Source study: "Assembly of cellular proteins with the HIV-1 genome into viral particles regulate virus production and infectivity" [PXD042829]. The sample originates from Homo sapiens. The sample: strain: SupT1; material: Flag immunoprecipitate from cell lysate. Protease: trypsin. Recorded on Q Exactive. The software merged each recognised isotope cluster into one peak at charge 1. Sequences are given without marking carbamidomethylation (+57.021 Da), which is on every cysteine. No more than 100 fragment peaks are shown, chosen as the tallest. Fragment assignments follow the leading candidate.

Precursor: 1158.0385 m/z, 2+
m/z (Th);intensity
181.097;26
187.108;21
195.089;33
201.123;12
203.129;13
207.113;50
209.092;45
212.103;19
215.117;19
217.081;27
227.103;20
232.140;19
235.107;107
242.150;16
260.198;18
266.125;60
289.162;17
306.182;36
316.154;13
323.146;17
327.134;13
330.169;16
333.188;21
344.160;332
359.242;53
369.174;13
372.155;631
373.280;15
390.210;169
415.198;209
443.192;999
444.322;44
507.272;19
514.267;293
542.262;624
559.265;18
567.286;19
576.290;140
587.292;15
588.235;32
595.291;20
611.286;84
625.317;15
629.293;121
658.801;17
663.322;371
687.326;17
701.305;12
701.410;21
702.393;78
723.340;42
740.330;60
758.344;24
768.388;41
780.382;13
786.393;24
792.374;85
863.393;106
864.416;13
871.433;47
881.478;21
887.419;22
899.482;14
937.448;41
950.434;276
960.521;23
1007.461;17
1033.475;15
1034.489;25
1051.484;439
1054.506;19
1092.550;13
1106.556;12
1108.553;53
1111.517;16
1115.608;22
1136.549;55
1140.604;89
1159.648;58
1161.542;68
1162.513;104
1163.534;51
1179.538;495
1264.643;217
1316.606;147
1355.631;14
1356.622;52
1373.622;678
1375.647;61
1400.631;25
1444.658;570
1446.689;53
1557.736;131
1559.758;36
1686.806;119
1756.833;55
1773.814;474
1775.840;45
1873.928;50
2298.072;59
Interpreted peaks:
a2: 181.10
internal-VS: 187.11
internal-GH: 195.09
internal-YA-CO: 207.11
b2: 209.09
y2-NH3: 215.12
internal-SE: 217.08
y2: 232.14
internal-YA: 235.11
internal-LAG: 242.15
internal-HQ: 266.13
internal-GHQ: 323.15
internal-SEL: 330.17
y3: 333.19
a3: 344.16
b3: 372.16
y4: 390.21
a4: 415.20
b4: 443.19
a5: 514.27
b5: 542.26
y5-NH3: 559.27
y5: 576.29
b6-H2O: 611.29
b6: 629.29
y12++: 658.80
y6: 663.32
b7-H2O: 740.33
b7: 758.34
y7: 792.37
y8: 863.39
b8: 871.43
y17++: 887.42
y9: 950.43
y10-H2O: 1033.48
y10: 1051.48
b11: 1136.55
y11-H2O: 1161.54
y11-NH3: 1162.51
y11: 1179.54
y12: 1316.61
y13: 1373.62
y14: 1444.66
y15: 1557.74
y16: 1686.81
y17: 1773.81
Likeliest peptide: (-17.03)-QPYAVSELAGHQTSAESWGTGR
Confidence: high
PTMs: cyclisation to pyroglutamate on the N-terminus; Monoisotopic mass: 2314.0614 Da; Precursor error: +0.4 ppm; Explained intensity: 82%; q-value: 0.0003; Source protein: Large ribosomal subunit protein uL4 (RPL4, P36578); Taxon: Homo sapiens